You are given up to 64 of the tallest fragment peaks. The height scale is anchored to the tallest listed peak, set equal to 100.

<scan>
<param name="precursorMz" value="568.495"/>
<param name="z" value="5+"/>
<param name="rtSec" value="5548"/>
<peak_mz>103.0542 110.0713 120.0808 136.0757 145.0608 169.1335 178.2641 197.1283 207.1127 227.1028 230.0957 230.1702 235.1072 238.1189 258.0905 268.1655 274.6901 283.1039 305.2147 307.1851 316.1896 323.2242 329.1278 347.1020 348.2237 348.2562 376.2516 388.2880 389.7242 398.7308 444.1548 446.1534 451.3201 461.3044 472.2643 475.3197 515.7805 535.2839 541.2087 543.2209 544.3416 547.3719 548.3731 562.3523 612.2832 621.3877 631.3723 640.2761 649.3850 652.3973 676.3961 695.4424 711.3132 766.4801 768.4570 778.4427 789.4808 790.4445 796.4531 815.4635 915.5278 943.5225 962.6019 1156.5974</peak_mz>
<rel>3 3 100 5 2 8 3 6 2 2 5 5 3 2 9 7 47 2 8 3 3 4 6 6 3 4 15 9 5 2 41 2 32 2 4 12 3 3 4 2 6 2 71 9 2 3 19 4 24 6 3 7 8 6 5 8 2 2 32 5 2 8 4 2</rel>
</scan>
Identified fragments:
451.3201 y1 +K(+304.21)
548.3731 y2 +P
274.6901 y2++
695.4424 y3 +F
348.2237 y3++
766.4801 y4 +A
962.6019 y6 +PV
376.2516 b1 +(+304.21)-A
475.3197 b2 +V
562.3523 b3 +S
649.3850 b4 +S
796.4531 b5 +F
943.5225 b6 +F
544.3416 b3-H2O
631.3723 b4-H2O
778.4427 b5-H2O
1156.5974 b9-H2O
348.2562 a1
621.3877 a4
768.4570 a5
915.5278 a6
145.0608 SG internal
169.1335 VP-CO internal
197.1283 VP internal
207.1127 SF-CO internal
230.0957 PC(+57.02)-CO internal
235.1072 SF internal
258.0905 PC(+57.02) internal
268.1655 PVA internal
329.1278 PC(+57.02)A internal
347.1020 C(+57.02)AD internal
444.1548 PC(+57.02)AD internal
541.2087 PC(+57.02)ADP internal
640.2761 PC(+57.02)ADPV internal
120.0808 F immonium
305.2147 cleaved tag
Candidate sequences:
1. (+304.21)-AVSSFFSGSC(+57.02)VPC(+57.02)ADPVAFPK(+304.21): 0.99
Molecular formula: C116[13C]14H198N26[15N]4O36S2
Calculated monoisotopic mass: 2837.4378 Da
Explained intensity: 84%
Bonds covered: 11 of 20
Measured neutral mass: 2837.439 Da
Stretches of unproven order: S7-D15, P16-V17

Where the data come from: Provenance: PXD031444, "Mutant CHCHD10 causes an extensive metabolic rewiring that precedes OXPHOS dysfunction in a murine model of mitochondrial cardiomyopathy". The biological material was derived from Mus musculus. The proteins had been digested by trypsin. How were the spectra acquired? On Orbitrap Fusion Lumos, using HCD.